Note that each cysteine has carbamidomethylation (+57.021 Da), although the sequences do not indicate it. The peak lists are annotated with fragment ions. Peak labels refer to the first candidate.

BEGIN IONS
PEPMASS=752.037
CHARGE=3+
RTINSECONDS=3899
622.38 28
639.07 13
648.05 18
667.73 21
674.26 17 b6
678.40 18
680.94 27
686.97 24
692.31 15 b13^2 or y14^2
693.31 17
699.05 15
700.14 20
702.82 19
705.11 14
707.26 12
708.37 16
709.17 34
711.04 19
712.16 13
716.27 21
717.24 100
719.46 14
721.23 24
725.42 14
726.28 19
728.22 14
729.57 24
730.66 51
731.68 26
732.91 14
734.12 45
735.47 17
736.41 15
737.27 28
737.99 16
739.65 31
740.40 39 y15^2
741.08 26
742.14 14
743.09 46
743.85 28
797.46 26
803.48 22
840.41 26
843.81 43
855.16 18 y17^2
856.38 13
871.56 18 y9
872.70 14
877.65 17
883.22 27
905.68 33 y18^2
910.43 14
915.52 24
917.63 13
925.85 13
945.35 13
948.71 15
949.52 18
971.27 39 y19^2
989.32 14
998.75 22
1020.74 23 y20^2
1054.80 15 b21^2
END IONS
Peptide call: DVVMTQTPASVSEPVGGTVTIK with a calcium ion in place of two protons (+37.947 Da); the site is not settled
Estimated confidence: outside chance

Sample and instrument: Organism of origin: Rattus norvegicus. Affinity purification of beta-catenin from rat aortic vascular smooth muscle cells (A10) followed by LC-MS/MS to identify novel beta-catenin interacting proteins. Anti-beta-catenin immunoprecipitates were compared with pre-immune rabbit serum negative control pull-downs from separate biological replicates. Sample conditions: strain: A10 (ATCC CRL-1476); material: aortic vascular smooth muscle cells; medium: high glucose DMEM with 10% fetal bovine serum; treatment: rabbit serum control pull-down; extract: immunoprecipitate eluate. Protease used: trypsin. Instrument: LTQ Orbitrap Elite (fragmentation by CID). Expect fragment mass errors of up to 0.5 m/z.